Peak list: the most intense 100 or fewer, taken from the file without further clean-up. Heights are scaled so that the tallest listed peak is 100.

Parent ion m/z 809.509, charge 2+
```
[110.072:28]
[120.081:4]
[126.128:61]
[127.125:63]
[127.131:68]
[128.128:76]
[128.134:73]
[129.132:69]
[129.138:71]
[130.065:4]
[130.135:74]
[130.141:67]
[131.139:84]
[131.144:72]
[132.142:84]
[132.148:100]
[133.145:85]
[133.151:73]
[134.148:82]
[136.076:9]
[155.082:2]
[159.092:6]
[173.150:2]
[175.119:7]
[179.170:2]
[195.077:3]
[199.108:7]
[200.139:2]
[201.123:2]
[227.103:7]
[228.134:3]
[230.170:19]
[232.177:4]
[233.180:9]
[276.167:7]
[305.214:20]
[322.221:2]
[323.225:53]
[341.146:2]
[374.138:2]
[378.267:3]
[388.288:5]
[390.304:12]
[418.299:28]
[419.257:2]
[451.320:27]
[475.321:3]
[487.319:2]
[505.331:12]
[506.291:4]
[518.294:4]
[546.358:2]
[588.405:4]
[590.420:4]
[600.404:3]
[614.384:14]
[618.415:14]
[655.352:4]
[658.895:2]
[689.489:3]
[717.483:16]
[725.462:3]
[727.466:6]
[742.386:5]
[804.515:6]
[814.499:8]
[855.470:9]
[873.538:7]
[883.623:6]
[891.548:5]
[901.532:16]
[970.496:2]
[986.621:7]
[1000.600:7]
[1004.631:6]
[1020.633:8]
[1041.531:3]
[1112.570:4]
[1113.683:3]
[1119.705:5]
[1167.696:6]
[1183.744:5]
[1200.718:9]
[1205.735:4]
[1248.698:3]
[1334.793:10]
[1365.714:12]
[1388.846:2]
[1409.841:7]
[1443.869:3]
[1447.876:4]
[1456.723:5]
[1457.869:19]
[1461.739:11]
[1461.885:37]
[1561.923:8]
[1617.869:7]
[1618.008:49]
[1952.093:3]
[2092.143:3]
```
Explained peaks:
reporter	126.128
reporter	127.125
reporter	127.131
reporter	128.128
reporter	128.134
reporter	129.132
reporter	129.138
reporter	130.135
reporter	130.141
reporter	131.139
reporter	131.144
reporter	132.142
reporter	132.148
reporter	133.145
reporter	133.151
reporter	134.148
imm. Y	136.076
cleaved tag	305.214
a1	390.304
b1	418.299
y1	451.320
b2-H2O	487.319
b2	505.331
a3	590.420
b3-H2O	600.404
y2	614.384
b3	618.415
a4	689.489
b4	717.483
y3	727.466
b5	804.515
y4	814.499
b6-H2O	873.538
b6	891.548
y5	901.532
b7-H2O	986.621
y6	1000.600
b7	1004.631
y7	1113.683
b8	1167.696
y8	1200.718
prec	1618.008
Candidates, best first:
  (tmtpro)-ISLVSSLYK(tmtpro) 0.99
Theoretical neutral mass: 1616.9998 Da | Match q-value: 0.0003 | Source protein: Hyccin isoform X1 (FAM126A, A0A9F2R465) | Location: 35-43 | Precursor neutral mass: 1617.003 Da

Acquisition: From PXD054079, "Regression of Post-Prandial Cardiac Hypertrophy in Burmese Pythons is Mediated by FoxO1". Source species: Python bivittatus. Sample conditions: material: heart ventricle tissue; mixed: pooled feeding timepoints (TMT multiplex). Enzymatic digestion was performed using trypsin. Note that the instrument was Q Exactive HF-X. Multiply charged fragments may be listed at their singly charged m/z, since the data were charge-deconvoluted.